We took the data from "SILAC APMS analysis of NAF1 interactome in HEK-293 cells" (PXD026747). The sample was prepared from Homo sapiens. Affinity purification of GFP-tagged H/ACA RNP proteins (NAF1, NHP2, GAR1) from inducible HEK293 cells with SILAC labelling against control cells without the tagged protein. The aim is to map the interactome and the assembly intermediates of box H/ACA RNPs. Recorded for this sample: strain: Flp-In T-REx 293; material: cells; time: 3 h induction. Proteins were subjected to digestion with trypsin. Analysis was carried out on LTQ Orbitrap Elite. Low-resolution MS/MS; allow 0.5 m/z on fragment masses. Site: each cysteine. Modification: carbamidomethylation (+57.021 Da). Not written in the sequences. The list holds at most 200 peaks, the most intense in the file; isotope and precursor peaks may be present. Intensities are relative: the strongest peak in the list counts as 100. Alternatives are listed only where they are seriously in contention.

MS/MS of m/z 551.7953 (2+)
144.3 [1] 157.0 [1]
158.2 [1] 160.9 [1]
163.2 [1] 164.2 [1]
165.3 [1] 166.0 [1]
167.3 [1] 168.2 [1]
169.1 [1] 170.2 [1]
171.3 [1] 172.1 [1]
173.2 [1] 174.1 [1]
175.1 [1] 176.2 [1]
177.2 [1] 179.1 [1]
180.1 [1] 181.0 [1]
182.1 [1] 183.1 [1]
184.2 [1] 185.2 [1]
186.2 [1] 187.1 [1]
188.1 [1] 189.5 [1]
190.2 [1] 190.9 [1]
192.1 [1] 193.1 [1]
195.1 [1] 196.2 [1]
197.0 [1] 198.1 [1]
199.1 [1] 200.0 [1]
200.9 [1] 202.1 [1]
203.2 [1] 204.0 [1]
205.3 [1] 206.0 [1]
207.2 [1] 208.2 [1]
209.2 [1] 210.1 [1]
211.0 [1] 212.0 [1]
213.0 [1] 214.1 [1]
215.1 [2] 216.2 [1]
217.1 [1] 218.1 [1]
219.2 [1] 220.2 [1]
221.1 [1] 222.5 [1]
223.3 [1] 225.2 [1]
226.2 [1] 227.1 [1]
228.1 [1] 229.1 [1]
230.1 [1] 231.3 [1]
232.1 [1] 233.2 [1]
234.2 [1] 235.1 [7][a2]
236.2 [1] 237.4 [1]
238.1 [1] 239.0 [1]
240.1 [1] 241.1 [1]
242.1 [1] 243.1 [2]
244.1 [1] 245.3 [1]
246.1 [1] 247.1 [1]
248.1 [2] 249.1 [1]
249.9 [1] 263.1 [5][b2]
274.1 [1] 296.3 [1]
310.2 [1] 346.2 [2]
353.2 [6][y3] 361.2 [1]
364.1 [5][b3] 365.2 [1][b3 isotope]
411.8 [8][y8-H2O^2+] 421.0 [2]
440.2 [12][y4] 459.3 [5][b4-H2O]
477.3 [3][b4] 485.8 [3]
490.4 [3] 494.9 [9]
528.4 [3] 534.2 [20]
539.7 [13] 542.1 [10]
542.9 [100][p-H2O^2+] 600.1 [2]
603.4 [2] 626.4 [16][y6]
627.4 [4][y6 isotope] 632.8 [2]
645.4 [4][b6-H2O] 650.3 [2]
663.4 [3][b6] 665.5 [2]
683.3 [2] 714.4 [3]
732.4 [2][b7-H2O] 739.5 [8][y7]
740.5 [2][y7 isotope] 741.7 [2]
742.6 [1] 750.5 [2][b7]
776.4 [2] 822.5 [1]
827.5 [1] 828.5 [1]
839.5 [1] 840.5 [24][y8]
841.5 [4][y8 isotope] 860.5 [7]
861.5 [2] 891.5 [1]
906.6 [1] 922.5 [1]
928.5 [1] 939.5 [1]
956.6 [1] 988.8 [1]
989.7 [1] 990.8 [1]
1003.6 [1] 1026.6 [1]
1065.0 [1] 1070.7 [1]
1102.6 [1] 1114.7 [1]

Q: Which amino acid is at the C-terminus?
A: Arginine, R.

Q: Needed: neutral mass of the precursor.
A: 1101.576 Da, from (m/z − 1.00728) × 2.

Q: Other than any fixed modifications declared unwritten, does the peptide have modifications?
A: Yep: a heavy SILAC label on R10.

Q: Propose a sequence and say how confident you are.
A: VYTLSVSGDR(+6)
ID confidence: 0.99
Other candidates: none